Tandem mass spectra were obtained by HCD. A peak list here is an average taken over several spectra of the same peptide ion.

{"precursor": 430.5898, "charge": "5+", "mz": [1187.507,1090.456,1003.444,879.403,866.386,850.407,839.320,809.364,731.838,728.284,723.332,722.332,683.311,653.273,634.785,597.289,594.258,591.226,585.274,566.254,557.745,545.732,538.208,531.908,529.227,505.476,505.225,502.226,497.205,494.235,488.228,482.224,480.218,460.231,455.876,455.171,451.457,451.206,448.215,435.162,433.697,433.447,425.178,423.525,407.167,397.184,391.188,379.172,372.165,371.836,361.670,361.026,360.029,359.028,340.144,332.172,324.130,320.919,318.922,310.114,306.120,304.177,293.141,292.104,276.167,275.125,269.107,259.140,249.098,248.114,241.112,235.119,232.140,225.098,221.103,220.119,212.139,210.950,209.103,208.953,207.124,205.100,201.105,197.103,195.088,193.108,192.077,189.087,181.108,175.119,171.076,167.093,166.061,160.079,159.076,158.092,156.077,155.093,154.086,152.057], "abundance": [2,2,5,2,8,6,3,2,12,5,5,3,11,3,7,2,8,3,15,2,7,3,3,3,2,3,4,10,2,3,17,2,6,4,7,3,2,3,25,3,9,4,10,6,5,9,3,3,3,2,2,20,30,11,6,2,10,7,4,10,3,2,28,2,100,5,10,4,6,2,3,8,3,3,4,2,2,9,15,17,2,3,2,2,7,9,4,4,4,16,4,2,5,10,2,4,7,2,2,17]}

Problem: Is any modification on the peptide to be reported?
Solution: The answer is no.

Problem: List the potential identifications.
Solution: MTDAHMPPHQHGSHHGDTR (confidence 0.99)

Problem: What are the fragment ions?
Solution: 175.119 is y1, 276.167 is y2, 448.215 is y4, 585.274 is y5, 293.141 is y5++, 722.332 is y6, 361.670 is y6++, 809.364 is y7, 866.386 is y8, 433.697 is y8++, 1003.444 is y9, 502.226 is y9++, 566.254 is y10++, 634.785 is y11++, 423.525 is y11+++, 683.311 is y12++, 455.876 is y12+++, 731.838 is y13++, 488.228 is y13+++, 531.908 is y14+++, 340.144 is b9+++, 158.092 is y1-NH3, 259.140 is y2-NH3, 557.745 is y10-NH3++, 538.208 is b5-H2O, 205.100 is a2, 167.093 is int. HG-CO, 181.108 is int. AH-CO, 195.088 is int. HG, 197.103 is int. SH-CO, 207.124 is int. PH-CO, 209.103 is int. AH, 225.098 is int. SH, 235.119 is int. PH, 241.112 is int. HM-CO, 269.107 is int. HM, 275.125 is int. HH, 310.114 is int. HGD, 324.130 is int. DAH, 332.172 is int. PPH, 425.178 is int. TDAH, 455.171 is int. DAHM, 460.231 is int. PPHQ, 597.289 is int. PPHQH

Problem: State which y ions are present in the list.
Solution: y1, y2, y4, y5, y6, y7, y8, y9, y10, y11, y12, y13 and y14.

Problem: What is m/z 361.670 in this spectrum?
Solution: m/z: 361.670 | Ion: y6++ | Description: the last 6 residues (HHGDTR), charge 2+

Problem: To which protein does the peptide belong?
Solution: N-methyl-L-tryptophan oxidase (solA, P40874), residues 30 to 48.

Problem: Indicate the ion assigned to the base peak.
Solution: The peak at m/z 276.167 is the ion y2, which here means the last 2 residues (TR), charge 1+.